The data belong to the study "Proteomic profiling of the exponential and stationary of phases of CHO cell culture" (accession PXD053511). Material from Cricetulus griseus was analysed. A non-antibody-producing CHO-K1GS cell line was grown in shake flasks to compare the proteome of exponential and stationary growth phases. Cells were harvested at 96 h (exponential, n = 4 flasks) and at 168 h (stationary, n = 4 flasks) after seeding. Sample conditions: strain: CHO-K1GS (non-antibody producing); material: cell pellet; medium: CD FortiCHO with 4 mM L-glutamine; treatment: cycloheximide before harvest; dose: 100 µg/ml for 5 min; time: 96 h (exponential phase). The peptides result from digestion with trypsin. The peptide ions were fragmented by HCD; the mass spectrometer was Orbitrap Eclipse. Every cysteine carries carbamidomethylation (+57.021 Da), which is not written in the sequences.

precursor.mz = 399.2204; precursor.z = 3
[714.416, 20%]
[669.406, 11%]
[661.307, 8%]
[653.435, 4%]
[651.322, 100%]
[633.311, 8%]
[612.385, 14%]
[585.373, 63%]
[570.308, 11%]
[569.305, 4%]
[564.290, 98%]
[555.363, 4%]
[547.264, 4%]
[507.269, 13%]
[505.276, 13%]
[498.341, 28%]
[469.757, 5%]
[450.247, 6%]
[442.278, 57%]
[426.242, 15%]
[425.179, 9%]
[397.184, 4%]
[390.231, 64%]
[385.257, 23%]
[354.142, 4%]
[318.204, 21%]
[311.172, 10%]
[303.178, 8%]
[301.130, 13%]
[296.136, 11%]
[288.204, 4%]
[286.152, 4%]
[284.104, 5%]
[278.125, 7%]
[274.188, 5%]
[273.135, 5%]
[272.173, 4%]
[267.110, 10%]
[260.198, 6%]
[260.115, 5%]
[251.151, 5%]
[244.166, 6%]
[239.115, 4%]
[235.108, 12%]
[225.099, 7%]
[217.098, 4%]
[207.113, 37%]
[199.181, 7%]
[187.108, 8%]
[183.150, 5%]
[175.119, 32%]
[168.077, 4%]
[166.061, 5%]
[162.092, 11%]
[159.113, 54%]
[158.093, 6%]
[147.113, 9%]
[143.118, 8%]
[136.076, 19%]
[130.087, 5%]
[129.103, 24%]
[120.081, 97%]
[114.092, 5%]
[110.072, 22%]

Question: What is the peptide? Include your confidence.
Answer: SVASHEPSLLR (99%)

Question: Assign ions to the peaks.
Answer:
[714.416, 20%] [y6]
[669.406, 11%] [unassigned]
[661.307, 8%] [unassigned]
[653.435, 4%] [unassigned]
[651.322, 100%] [unassigned]
[633.311, 8%] [unassigned]
[612.385, 14%] [unassigned]
[585.373, 63%] [y5]
[570.308, 11%] [unassigned]
[569.305, 4%] [unassigned]
[564.290, 98%] [unassigned]
[555.363, 4%] [unassigned]
[547.264, 4%] [unassigned]
[507.269, 13%] [unassigned]
[505.276, 13%] [y9++]
[498.341, 28%] [unassigned]
[469.757, 5%] [y8++]
[450.247, 6%] [unassigned]
[442.278, 57%] [unassigned]
[426.242, 15%] [y7++]
[425.179, 9%] [internal ASHE]
[397.184, 4%] [unassigned]
[390.231, 64%] [unassigned]
[385.257, 23%] [unassigned]
[354.142, 4%] [internal SHE]
[318.204, 21%] [unassigned]
[311.172, 10%] [unassigned]
[303.178, 8%] [unassigned]
[301.130, 13%] [unassigned]
[296.136, 11%] [internal ASH]
[288.204, 4%] [y2]
[286.152, 4%] [unassigned]
[284.104, 5%] [unassigned]
[278.125, 7%] [internal ASH-H2O]
[274.188, 5%] [unassigned]
[273.135, 5%] [unassigned]
[272.173, 4%] [unassigned]
[267.110, 10%] [unassigned]
[260.198, 6%] [unassigned]
[260.115, 5%] [unassigned]
[251.151, 5%] [unassigned]
[244.166, 6%] [unassigned]
[239.115, 4%] [unassigned]
[235.108, 12%] [unassigned]
[225.099, 7%] [unassigned]
[217.098, 4%] [unassigned]
[207.113, 37%] [unassigned]
[199.181, 7%] [unassigned]
[187.108, 8%] [b2]
[183.150, 5%] [unassigned]
[175.119, 32%] [y1]
[168.077, 4%] [unassigned]
[166.061, 5%] [unassigned]
[162.092, 11%] [unassigned]
[159.113, 54%] [a2]
[158.093, 6%] [y1-NH3]
[147.113, 9%] [unassigned]
[143.118, 8%] [unassigned]
[136.076, 19%] [unassigned]
[130.087, 5%] [unassigned]
[129.103, 24%] [unassigned]
[120.081, 97%] [unassigned]
[114.092, 5%] [unassigned]
[110.072, 22%] [immonium H]
Further peaks fit a co-eluting peptide: FSGGFGAR, 2+, precursor 399.70. Ions: b2 235.108, y3 303.178, y4 450.247, y5 507.269, y6 564.290, y7 651.322